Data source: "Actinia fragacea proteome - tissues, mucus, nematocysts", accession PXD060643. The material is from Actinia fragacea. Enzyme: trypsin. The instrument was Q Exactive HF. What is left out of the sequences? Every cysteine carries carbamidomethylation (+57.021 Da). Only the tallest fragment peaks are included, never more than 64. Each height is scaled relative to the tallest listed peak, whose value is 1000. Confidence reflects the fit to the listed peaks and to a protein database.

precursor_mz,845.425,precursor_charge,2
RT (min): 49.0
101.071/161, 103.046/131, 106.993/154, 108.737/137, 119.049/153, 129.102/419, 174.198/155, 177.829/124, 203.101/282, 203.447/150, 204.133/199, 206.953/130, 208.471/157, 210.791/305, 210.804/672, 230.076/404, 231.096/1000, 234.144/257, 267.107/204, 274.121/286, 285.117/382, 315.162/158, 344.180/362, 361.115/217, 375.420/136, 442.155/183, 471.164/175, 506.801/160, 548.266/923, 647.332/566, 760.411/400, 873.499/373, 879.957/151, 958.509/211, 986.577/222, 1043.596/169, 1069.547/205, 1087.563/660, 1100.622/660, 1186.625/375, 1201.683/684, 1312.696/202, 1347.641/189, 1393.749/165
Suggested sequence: GDGMQTGGLLIVSQEGK
Confidence: almost certain, 99%
Could also be: -
PTMs: none
Molecular formula: C70H120N20O26S
Calculated mass: 1688.8403 Da
Bond coverage: 10 of 16
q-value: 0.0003
Precursor neutral mass: 1688.835 Da
Explained peaks:
- 204.133: y2 +GK
- 548.266: y5 +SQE
- 647.332: y6 +V
- 760.411: y7 +I
- 873.499: y8 +L
- 986.577: y9 +L
- 1043.596: y10 +G
- 1100.622: y11 +G
- 230.076: b3 +GDG
- 361.115: b4 +M
- 129.102: y1-H2O
- 315.162: y3-H2O
- 1312.696: y13-NH3
- 471.164: b5-H2O
- 101.071: imm Q